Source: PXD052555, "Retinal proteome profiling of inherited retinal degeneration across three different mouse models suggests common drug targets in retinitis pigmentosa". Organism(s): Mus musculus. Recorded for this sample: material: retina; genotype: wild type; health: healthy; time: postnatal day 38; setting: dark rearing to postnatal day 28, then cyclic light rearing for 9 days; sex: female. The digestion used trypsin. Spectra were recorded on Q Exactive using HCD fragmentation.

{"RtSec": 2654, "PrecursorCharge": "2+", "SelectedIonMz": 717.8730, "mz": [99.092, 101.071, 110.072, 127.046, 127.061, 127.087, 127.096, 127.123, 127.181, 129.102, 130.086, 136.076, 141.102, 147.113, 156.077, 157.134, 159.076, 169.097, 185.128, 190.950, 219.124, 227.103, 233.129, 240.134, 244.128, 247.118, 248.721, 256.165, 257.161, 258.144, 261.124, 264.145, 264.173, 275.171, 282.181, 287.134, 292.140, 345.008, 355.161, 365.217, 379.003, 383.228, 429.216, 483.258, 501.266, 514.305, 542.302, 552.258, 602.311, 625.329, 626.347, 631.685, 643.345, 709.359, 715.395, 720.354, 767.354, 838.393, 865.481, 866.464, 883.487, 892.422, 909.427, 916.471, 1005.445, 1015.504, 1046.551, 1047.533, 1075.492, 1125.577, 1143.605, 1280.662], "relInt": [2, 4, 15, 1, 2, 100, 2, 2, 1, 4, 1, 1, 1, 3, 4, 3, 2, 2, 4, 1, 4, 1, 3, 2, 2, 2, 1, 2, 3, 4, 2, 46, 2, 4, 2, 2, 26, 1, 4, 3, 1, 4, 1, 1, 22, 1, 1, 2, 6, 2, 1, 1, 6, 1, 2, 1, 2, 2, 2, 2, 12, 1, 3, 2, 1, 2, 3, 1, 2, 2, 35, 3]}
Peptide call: [Carbamidomethyl]-PHPYPALTPEQK
Confidence: 90%
Modified residues: carbamidomethylation on the N-terminus | Chemical formula: C66H99N17O19 | Calculated mass: 1433.7303 Da | Precursor error: +0.8 ppm | Share of listed intensity explained: 84% | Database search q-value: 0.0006 | Source protein: Fructose-bisphosphate aldolase A (Aldoa, P05064) | Protein positions: 2-13 | Order taken from the database: P5-A6, P9-E10
Matched peaks: 101.071 Imm-Q, 110.072 Imm-H, 127.087 a1, 129.102 y1-H2O, 130.086 y1-NH3, 136.076 Imm-Y, 141.102 int(PA-CO), 147.113 y1, 157.134 int(AL-CO), 169.097 int(PA), 185.128 int(AL), 227.103 int(PE), 233.129 int(PY-CO), 257.161 y2-H2O, 258.144 y2-NH3, 261.124 int(PY), 264.145 a2, 275.171 y2, 282.181 int(PAL), 292.140 b2, 355.161 int(PEQ), 383.228 int(PALT), 429.216 int(PYPA), 483.258 y4-H2O, 501.266 y4, 552.258 b4, 602.311 y5, 643.345 int(PYPALT), 709.359 parent-NH3++, 715.395 y6, 865.481 y8-H2O, 866.464 y8-NH3, 883.487 y8, 916.471 b8-H2O, 1046.551 y9, 1143.605 y10, 1280.662 y11